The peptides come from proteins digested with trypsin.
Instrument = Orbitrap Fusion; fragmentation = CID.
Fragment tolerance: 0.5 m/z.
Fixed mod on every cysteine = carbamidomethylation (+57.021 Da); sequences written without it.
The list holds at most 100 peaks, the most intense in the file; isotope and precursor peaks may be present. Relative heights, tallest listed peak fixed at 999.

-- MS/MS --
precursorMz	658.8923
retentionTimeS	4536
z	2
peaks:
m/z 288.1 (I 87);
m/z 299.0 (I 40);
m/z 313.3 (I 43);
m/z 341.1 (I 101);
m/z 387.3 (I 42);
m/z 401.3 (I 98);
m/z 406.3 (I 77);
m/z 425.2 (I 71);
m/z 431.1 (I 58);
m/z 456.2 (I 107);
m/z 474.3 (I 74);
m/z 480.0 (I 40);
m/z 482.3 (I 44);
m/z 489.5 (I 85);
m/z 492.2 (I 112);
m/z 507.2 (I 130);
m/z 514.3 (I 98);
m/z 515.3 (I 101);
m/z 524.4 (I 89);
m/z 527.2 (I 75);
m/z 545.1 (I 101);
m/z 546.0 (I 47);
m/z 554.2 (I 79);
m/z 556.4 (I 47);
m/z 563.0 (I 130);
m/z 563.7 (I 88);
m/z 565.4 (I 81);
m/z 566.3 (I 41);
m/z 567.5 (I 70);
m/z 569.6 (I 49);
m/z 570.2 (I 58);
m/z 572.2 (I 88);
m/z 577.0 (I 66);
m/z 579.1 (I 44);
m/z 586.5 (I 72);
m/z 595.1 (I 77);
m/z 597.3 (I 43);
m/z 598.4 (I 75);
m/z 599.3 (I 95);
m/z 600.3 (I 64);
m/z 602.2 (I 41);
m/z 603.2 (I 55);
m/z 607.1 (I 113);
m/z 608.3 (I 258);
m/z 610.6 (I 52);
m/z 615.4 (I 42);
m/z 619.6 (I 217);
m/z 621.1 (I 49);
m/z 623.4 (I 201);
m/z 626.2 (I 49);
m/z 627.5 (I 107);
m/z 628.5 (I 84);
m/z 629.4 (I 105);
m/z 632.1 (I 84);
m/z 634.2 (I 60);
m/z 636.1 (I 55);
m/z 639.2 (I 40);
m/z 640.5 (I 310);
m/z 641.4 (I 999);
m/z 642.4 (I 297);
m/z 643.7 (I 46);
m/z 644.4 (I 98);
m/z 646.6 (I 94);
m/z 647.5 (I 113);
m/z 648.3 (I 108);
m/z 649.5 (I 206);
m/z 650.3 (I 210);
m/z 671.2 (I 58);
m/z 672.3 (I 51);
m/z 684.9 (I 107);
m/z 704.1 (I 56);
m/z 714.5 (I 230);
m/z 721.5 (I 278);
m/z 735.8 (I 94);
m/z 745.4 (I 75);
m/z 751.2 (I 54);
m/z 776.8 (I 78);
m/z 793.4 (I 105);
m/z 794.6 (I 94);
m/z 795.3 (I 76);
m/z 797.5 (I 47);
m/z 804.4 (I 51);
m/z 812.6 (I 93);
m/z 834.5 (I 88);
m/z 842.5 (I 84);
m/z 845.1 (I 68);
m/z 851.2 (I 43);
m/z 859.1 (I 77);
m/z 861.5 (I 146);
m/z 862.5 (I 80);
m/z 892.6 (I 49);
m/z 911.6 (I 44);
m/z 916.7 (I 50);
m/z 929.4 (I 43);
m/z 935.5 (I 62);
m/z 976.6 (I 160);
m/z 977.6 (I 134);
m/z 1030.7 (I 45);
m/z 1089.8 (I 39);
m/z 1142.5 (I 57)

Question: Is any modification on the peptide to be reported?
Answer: No, none.

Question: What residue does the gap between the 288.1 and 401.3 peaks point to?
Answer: gap=113.2; residue=leucine or isoleucine (L/I); residue mass=113.1

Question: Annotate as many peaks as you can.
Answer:
288.1	y2+ +LR
401.3	y3+ +L
514.3	y4+ +L
714.5	y6+ +AE
861.5	y7+ +F
976.6	y8+ +D
623.4	y11++ +GVI
341.1	b4+
456.2	b5+ +D
603.2	b6+ +F
313.3	a4+
862.5	y7+ isotope

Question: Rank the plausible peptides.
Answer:
#1 AGVIDFAELLLR [confident]

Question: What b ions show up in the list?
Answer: b4, b5 and b6.

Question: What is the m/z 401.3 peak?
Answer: m/z 401.3 = y3+; the last 3 residues (LLR), charge 1+.